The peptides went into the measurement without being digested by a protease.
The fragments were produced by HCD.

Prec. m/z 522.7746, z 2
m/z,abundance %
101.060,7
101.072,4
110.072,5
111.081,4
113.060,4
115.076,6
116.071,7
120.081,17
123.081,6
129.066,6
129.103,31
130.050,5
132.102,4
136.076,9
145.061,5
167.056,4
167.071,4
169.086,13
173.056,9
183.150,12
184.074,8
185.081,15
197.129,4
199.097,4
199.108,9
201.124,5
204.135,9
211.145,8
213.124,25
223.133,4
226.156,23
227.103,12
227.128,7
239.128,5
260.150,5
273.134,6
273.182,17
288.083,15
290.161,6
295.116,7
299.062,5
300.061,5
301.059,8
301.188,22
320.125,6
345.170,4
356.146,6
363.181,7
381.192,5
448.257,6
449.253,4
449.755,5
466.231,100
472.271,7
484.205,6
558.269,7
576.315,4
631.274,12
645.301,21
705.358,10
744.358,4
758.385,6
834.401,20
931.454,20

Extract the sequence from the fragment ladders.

At charge 2+, a precursor m/z of 522.7746 gives a neutral mass of 1043.535 Da.

The y-ion series, read from the C-terminus, with a start of 19.018 (water plus a proton):
y2 204.135: +185.117 = a gap, perhaps G + K
y3 301.188: +97.053 = P
y4 448.257: +147.069 = F
y5 576.315: +128.058 = Q
y6 705.358: +129.043 = E
y7 834.401: +129.043 = E
y8 931.454: +97.053 = P
Intact peptide (MH+) less the final y ion: 113.09 = L/I

b-ion series, N-terminus onward, starting at 1.007 (a proton):
b2 211.145: +210.138 = a gap, perhaps L/I + P
b? 744.358: +533.213 = an unassigned stretch
MH+ - H2O - last b ion: 282.17 = an unassigned stretch

The steps fix LPEEQFP[185.117 Da], where a mass stands for residues that they leave open. L stands for leucine or isoleucine, which have the same mass.

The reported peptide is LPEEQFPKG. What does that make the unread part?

185.117 = KG (calculated 185.116)
Its calculated mass is 1043.529 Da, and the precursor gives 1043.535.

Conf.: 0.99
Fragment matches: 101.072 = imm(Q), 120.081 = imm(F), 183.150 = a2, 204.135 = y2, 211.145 = b2, 301.188 = y3, 356.146 = int. PEE, 448.257 = y4, 466.231 = y8^2, 484.205 = int. PEEQ, 576.315 = y5, 631.274 = int. PEEQF, 705.358 = y6, 744.358 = b6, 834.401 = y7, 931.454 = y8